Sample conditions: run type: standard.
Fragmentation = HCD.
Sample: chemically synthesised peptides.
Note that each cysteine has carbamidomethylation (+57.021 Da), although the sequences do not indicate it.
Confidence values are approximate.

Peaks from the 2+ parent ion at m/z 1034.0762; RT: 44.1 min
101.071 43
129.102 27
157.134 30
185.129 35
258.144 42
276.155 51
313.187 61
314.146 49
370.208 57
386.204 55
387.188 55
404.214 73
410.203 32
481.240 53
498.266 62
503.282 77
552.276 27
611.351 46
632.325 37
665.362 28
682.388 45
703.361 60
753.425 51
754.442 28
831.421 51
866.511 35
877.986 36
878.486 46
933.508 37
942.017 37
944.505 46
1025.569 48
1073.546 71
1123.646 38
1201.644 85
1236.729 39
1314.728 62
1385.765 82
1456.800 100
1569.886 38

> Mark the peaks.
- 276.155: y2 +EK
- 404.214: y3 +Q
- 503.282: y4 +V
- 632.325: y5 +E
- 703.361: y6 +A
- 831.421: y7 +Q
- 944.505: y8 +I
- 1073.546: y9 +E
- 1201.644: y10 +K
- 1314.728: y11 +L
- 1385.765: y12 +A
- 1456.800: y13 +A
- 1569.886: y14 +L
- 877.986: y16^2+ +GQ
- 942.017: y17^2+ +Q
- 185.129: b2 +AL
- 313.187: b3 +Q
- 370.208: b4 +G
- 498.266: b5 +Q
- 611.351: b6 +L
- 682.388: b7 +A
- 753.425: b8 +A
- 866.511: b9 +L
- 1123.646: b11 +KE
- 1236.729: b12 +I
- 129.102: y1-H2O
- 258.144: y2-H2O
- 386.204: y3-H2O
- 387.188: y3-NH3
- 933.508: y17-NH3^2+
- 481.240: b5-NH3
- 665.362: b7-NH3
- 157.134: a2
- 1025.569: precursor-NH3^2+
- 314.146: internal QGQ
- 101.071: Q immonium
- 878.486: y16^2+ isotope

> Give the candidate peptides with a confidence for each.
ALQGQLAALKEIQAEVQEK
Reliability: 99%
Next best: none

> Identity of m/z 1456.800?
The peak at m/z 1456.800 is y13: the last 13 residues (AALKEIQAEVQEK), charge 1+.

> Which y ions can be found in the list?
y2, y3, y4, y5, y6, y7, y8, y9, y10, y11, y12, y13, y14, y16 and y17.

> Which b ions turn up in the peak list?
b2, b3, b4, b5, b6, b7, b8, b9, b11 and b12.